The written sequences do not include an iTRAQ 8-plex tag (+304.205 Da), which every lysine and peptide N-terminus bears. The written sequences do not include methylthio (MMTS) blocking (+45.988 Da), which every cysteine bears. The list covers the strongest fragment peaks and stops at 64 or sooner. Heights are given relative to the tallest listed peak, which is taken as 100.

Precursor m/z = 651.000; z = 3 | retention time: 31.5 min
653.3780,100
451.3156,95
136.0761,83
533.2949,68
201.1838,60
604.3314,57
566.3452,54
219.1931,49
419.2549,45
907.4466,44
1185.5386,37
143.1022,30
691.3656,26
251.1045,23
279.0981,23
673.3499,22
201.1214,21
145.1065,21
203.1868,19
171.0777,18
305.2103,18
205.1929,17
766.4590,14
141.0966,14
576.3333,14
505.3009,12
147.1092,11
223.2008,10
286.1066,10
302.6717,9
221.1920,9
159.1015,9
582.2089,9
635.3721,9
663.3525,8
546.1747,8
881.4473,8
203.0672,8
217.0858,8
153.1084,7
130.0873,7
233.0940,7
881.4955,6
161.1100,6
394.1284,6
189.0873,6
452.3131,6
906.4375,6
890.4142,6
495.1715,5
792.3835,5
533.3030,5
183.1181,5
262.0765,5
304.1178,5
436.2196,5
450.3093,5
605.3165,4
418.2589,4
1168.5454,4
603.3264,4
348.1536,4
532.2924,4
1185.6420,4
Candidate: NNASTDYDLSDK, probability 99%
Calculated monoisotopic mass: 1949.9792 Da
Intensity explained: 66%
From protein: Large ribosomal subunit protein uL3 (RPL3, P39023)
Residues: 301-312
Organism: Homo sapiens
Observed mass: 1949.978 Da
Order taken from the database: T5-D6
Matched peaks:
653.3780 → y3
451.3156 → y1
136.0761 → imm Y
533.2949 → b2
604.3314 → b3
566.3452 → y2
419.2549 → b1
907.4466 → b6
1185.5386 → b8
691.3656 → b4
251.1045 → int(DY-CO)
279.0981 → int(DY)
673.3499 → b4-H2O
201.1214 → int(LS)
171.0777 → int(ST-H2O)
305.2103 → tag ion
766.4590 → y4
576.3333 → a3
505.3009 → a2
635.3721 → y3-H2O
203.0672 → int(SD)
881.4955 → y5
189.0873 → int(ST)
890.4142 → b6-NH3
495.1715 → int(TDYD)

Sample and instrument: The sample was prepared from Homo sapiens. Sample details: strain: Calu-3; material: cells. Protease: trypsin. The peptides were measured on TripleTOF 5600.